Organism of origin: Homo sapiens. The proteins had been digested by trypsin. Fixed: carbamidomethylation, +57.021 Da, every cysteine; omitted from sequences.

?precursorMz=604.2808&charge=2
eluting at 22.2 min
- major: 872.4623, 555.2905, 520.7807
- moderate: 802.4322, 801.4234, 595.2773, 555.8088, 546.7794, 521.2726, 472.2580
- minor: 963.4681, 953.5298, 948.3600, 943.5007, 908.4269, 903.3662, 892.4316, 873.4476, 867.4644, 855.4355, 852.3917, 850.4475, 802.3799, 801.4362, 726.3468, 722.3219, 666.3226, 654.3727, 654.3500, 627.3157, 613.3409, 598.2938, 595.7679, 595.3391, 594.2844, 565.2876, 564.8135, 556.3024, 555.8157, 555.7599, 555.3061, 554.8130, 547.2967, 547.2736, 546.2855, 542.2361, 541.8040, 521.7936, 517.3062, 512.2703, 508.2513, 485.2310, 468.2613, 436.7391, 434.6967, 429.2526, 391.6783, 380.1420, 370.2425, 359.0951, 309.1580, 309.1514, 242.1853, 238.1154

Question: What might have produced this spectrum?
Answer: S[Phospho]PAAFHEQIK
Assignment confidence: secure

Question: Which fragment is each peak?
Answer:
ion	m/z
b3-H3PO4	238.1154
y2-H2O	242.1853
b4-H3PO4	309.1580
y3-H2O	370.2425
y7^2	436.7391
y8^2	472.2580
internal HEQI	508.2513
y9-NH3^2	512.2703
y4	517.3062
y9^2	520.7807
internal FHEQ	542.2361
precursor-H3PO4^2	555.2905
precursor-H2O^2	595.2773
precursor-NH3^2	595.7679
y5	654.3500
b7-H3PO4	722.3219
y6	801.4234
y7-NH3	855.4355
y7	872.4623
y8	943.5007
b8	948.3600
b9-H3PO4	963.4681

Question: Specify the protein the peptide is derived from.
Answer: Myocardin-related transcription factor B (MRTFB, Q9ULH7), residues 66 to 75.

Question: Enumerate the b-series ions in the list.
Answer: b8.

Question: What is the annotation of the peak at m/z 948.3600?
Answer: The m/z 948.3600 peak is b8, meaning the first 8 residues (SPAAFHEQ), charge 1+.

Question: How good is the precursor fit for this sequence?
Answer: Calculation gives m/z 604.2790, hence an error of +3.0 ppm.